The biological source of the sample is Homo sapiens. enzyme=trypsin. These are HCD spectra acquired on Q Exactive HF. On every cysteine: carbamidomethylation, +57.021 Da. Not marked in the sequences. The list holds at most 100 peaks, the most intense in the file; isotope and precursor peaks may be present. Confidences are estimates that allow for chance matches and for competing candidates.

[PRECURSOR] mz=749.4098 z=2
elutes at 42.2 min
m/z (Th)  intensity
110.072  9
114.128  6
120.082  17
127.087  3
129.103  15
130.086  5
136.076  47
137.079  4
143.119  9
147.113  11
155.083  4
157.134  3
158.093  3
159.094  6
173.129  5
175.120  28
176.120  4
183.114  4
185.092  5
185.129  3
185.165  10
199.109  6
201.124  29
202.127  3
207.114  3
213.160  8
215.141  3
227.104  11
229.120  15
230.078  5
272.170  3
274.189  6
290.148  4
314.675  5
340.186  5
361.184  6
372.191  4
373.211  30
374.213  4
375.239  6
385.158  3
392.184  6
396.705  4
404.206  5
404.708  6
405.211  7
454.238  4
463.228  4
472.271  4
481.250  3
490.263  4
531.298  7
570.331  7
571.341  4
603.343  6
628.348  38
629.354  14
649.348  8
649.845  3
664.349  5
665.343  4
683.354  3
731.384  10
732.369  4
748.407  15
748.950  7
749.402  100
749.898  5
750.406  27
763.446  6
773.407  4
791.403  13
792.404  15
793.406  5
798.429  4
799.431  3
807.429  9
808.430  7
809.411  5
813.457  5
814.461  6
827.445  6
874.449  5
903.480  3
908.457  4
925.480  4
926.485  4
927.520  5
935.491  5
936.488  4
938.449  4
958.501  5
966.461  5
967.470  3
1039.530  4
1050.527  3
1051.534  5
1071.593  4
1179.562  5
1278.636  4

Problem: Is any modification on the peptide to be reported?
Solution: No, nothing to report.

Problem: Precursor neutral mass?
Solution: 1496.805 Da [(m/z − 1.00728) × 2].

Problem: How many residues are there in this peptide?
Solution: Length: 13 residues.

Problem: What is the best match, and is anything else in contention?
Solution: LSPELMNQLVPEK - 99%

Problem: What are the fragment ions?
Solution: y1-H2O (129.10) | y1-NH3 (130.09) | y1 (147.11) | a2 (173.13) | b2-H2O (183.11) | b2 (201.12) | b2+i (202.13) | y3 (373.21) | y3+i (374.21) | y11²⁺ (649.35) | y11²⁺+i (649.85) | precursor²⁺ (749.40) | precursor²⁺+i (749.90) | y8 (958.50) | y9 (1071.59)
Probable second peptide in the scan: DLYANNVLSGGTTM(+15.99)YPGIADR (3+), giving y1 (175.12) | b2 (229.12) | y2 (290.15) | y3 (361.18) | b3 (392.18) | y6 (628.35) | y7 (791.40) | y8 (938.45)